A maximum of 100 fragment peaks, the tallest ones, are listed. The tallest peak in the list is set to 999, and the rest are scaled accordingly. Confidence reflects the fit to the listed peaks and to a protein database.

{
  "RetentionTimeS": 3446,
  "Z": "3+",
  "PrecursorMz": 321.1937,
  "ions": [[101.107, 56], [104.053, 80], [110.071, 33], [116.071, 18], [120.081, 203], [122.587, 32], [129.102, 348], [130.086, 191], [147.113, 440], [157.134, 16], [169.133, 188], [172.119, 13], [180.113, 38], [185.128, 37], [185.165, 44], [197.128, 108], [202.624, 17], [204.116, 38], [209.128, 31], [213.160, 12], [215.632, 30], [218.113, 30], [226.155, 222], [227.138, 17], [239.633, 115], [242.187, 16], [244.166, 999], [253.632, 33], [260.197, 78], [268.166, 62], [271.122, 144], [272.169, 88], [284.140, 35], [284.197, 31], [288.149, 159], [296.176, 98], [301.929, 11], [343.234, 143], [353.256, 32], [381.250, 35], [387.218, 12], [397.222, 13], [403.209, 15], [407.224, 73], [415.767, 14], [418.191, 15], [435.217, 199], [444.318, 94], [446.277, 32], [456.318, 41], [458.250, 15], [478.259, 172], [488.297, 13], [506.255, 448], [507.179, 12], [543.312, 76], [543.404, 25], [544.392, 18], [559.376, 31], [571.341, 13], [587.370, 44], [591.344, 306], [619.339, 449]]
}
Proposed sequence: MRFALVPK
Confidence: 99%
Chemical formula: C45H76N12O9S | Intensity explained: 82% | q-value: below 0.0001 | From protein: Synapse-associated protein 1 (Syap1, Q9D5V6) | Neutral mass: 960.559 Da
Identified fragments:
147.113 y1
244.166 y2
122.587 y2++
343.234 y3
172.119 y3++
456.318 y4
415.767 y7++
288.149 b2
435.217 b3
218.113 b3++
506.255 b4
253.632 b4++
619.339 b5
129.102 y1-H2O
130.086 y1-NH3
226.155 y2-H2O
227.138 y2-NH3
271.122 b2-NH3
418.191 b3-NH3
407.224 a3
478.259 a4
591.344 a5
157.134 internal AL-CO
169.133 internal VP-CO
185.128 internal AL
185.165 internal LV-CO
197.128 internal VP
213.160 internal LV
284.197 internal ALV
381.250 internal ALVP
488.297 internal RFAL
101.107 immonium K
104.053 immonium M
120.081 immonium F

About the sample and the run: The biological material was derived from Mus musculus. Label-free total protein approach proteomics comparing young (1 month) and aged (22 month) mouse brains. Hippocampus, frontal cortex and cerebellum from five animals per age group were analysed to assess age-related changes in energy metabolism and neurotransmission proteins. Recorded for this sample: strain: C57BL/10J; extract: SDS lysate, MED FASP LysC and trypsin digest. Cleavage enzyme: trypsin. Acquisition: HCD on Q Exactive HF.